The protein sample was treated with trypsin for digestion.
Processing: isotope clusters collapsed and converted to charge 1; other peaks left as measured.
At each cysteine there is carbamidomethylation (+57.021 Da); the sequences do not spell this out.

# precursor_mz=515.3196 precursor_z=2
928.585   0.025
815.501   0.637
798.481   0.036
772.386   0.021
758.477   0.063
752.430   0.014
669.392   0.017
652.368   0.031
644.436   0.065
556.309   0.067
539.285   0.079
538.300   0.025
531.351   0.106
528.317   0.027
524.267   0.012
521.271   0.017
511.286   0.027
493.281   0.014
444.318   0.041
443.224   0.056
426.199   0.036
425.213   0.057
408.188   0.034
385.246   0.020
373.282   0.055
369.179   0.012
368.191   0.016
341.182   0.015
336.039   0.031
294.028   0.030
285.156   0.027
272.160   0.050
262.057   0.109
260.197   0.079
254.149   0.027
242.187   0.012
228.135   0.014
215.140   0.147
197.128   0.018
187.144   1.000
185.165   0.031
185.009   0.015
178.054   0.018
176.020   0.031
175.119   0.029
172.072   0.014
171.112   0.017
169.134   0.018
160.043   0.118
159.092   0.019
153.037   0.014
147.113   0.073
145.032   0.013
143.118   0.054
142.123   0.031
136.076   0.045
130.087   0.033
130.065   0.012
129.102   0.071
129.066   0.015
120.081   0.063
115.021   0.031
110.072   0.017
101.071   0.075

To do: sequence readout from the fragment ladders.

The precursor at m/z 515.3196 with charge 2+ has a neutral mass of 1028.625 Da.

y series (read from the C-terminus; start 19.018, water plus a proton):
y1 147.113: +128.095 = K
y2 260.197: +113.084 = L/I
y3 373.282: +113.085 = L/I
y4 444.318: +71.036 = A
y5 531.351: +87.033 = S
y6 644.436: +113.085 = L/I
y7 758.477: +114.041 = N
y8 815.501: +57.024 = G
y9 928.585: +113.084 = L/I
Remaining mass between the last y ion and MH+: 101.05 = T

For the b series, read from the N-terminus and start from a proton (1.007):
b2 215.140: +214.133 = perhaps L/I + T (order unknown)
b3 272.160: +57.020 = G

The sequence assigned to this spectrum is TLGNLSAILK, and its computed mass is 1028.623 Da. The masses do not tell L from I, so that choice is not read from the ladders.

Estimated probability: 99%
Explained peaks: 147.113 = y(1), 260.197 = y(2), 373.282 = y(3), 444.318 = y(4), 531.351 = y(5), 644.436 = y(6), 758.477 = y(7), 815.501 = y(8), 928.585 = y(9), 215.140 = b(2), 272.160 = b(3), 129.102 = y(1)-18, 130.087 = y(1)-17, 242.187 = y(2)-18, 798.481 = y(8)-17, 197.128 = b(2)-18, 254.149 = b(3)-18, 368.191 = b(4)-18, 369.179 = b(4)-17, 752.430 = b(8)-18, 187.144 = a(2), 143.118 = int. LG-28, 171.112 = int. LG, 172.072 = int. GN, 228.135 = int. NL, 285.156 = int. LGN, 385.246 = int. LSAI